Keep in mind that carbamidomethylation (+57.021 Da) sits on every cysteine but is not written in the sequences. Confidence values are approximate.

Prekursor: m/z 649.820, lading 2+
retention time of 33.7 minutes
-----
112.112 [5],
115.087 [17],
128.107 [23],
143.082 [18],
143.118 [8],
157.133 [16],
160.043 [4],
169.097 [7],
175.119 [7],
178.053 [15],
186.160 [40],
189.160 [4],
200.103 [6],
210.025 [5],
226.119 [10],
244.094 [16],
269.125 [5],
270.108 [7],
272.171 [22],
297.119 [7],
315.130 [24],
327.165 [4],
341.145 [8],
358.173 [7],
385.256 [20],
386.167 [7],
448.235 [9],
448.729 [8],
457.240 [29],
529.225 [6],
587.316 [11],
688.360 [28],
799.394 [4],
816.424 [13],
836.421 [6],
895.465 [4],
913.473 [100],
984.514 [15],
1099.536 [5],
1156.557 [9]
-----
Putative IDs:
#1 AAGDAPQTSDIPR [secure]
Chemical formula: C53H87N17O21 | Calculated monoisotopic mass: 1297.6262 Da | Explained intensity: 75% | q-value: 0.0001 | Residues the ladder does not order: S9-D10
Peak labels:
y8	913.473
y8++	457.240
y6	688.360
b4	315.130
y2	272.171
y3	385.256
b2	143.082
a2	115.087
AGD internal	244.094
y9	984.514
y7	816.424
y5	587.316
PQ internal	226.119
y11	1156.557
y8-H2O++	448.235
GDAP internal	341.145
y8-NH3++	448.729
b5	386.167
AP internal	169.097
a5	358.173
y1	175.119
b4-H2O	297.119
PQTSD internal	529.225
b3	200.103
y10	1099.536
y7-NH3	799.394
PQT internal	327.165
y8-H2O	895.465

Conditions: The proteins underwent trypsin digestion. The spectra come from Q Exactive, and fragmentation was by HCD.